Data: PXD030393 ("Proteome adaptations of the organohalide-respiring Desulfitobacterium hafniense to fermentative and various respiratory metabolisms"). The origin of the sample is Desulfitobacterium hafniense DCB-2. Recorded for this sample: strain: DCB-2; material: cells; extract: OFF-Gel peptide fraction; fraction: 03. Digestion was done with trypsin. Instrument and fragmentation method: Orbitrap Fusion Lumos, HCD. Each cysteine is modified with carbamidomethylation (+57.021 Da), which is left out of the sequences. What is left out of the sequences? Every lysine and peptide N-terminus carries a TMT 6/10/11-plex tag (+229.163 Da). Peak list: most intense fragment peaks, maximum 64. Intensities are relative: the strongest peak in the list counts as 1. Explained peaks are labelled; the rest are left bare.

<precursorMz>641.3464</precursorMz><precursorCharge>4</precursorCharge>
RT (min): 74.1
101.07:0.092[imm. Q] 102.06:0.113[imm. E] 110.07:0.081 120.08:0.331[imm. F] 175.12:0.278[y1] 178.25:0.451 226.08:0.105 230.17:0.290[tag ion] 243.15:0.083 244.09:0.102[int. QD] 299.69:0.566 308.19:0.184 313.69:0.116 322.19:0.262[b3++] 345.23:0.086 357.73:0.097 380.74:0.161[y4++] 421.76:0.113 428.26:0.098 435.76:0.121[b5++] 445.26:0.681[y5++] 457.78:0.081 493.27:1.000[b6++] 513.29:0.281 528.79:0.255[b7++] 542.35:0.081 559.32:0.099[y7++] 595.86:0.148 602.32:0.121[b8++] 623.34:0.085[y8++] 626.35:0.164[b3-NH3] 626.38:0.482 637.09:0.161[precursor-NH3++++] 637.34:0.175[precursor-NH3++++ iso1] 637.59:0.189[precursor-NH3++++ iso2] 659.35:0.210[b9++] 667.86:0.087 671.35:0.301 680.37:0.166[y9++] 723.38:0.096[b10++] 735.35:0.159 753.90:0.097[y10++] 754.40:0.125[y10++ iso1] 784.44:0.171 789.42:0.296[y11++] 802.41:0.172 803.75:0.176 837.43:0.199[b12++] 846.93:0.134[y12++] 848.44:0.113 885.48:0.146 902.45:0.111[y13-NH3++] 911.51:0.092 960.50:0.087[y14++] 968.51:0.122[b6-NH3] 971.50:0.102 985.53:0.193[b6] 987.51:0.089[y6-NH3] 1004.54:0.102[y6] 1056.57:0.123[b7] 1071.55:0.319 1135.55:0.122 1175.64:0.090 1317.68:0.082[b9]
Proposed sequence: RQEVQDAFNQLDENNKR (99%)
PTMs: only the fixed ones
Share of listed intensity explained: 58%
Backbone bonds with an ion: 11 of 16
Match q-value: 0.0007
Protein's organism: Desulfitobacterium hafniense
Neutral mass: 2561.356 Da